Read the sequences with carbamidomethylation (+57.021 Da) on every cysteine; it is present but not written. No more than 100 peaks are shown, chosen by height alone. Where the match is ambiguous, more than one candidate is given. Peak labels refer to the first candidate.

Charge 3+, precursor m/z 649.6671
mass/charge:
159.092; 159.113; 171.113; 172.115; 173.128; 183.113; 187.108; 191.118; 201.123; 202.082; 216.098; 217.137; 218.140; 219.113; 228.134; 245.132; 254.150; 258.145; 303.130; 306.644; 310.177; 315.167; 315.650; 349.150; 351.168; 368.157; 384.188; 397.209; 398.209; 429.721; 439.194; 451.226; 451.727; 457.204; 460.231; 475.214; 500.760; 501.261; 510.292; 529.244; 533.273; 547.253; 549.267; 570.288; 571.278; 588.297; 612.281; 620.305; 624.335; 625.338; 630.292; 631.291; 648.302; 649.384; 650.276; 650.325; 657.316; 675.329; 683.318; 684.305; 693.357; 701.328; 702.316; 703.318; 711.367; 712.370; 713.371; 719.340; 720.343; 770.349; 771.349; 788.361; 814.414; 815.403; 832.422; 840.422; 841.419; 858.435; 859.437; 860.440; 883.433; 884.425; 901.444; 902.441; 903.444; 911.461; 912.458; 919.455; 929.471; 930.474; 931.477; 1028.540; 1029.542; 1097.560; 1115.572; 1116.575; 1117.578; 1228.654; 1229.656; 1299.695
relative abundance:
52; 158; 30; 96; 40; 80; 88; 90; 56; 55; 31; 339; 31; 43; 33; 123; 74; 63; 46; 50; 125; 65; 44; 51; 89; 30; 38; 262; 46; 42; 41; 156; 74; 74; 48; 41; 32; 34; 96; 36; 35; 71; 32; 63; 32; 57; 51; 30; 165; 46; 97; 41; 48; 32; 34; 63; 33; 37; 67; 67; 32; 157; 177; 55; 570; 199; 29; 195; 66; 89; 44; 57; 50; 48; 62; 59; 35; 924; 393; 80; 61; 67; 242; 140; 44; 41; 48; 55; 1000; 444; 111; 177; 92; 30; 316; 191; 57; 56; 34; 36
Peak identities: y2 at 310.177; y3 at 397.209; y4 at 510.292; y5 at 624.335; y6 at 711.367; y7 at 858.435; y7 2+ at 429.721; y8 at 929.471; y9 at 1028.540; y10 at 1115.572; y11 at 1228.654; y12 at 1299.695; b2 at 245.132; b5 at 547.253; b7 at 719.340; b8 at 832.422; b9 at 919.455; y6-H2O at 693.357; y7-H2O at 840.422; y8-H2O at 911.461; y10-H2O at 1097.560; b5-H2O at 529.244; b6-H2O at 630.292; b7-H2O at 701.328; b7-NH3 at 702.316; b8-H2O at 814.414; b8-NH3 at 815.403; b9-H2O at 901.444; a2 at 217.137; internal SV-CO at 159.113; internal VA at 171.113; internal LS-CO at 173.128; internal LS-H2O at 183.113; internal SV at 187.108; internal AF-CO at 191.118; internal LS at 201.123; internal SN at 202.082; internal NT at 216.098; internal AF at 219.113; internal NL at 228.134; internal SVA at 258.145; internal SNT at 303.130; internal LSN at 315.167; internal FSN at 349.150; a2 isotope at 218.140; y3 isotope at 398.209; y5 isotope at 625.338; b6-H2O isotope at 631.291; b7-NH3 isotope at 703.318; y6 isotope at 712.370; y6 2nd isotope at 713.371; b7 isotope at 720.343; y7-H2O isotope at 841.419; y7 isotope at 859.437; y7 2nd isotope at 860.440; b9-H2O isotope at 902.441; b9-H2O 2nd isotope at 903.444; y8 isotope at 930.474; y8 2nd isotope at 931.477; y9 isotope at 1029.542; y10 isotope at 1116.575; y10 2nd isotope at 1117.578; y11 isotope at 1229.656
Peptide call: MLSNTTAISVAFSNLSYK (prob. 99%)
Mods: none
Calculated mass: 1945.9819 Da
Error: -1.3 ppm
Share of listed intensity explained: 81%
Bond coverage: 13 of 17
Organism: Drosophila melanogaster
Neutral mass: 1945.979 Da
Residues the ladder does not order: M1-L2, S3-T5, Y17-K18

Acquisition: Sample organism: Drosophila melanogaster. Sample conditions: material: ovary; genotype: transgenic Zucchini-TurboID; treatment: bait: Zucchini-TurboID; extract: streptavidin-enriched biotinylated peptides. Digestion enzyme: trypsin. MS2 spectra: HCD, acquired on Orbitrap Eclipse.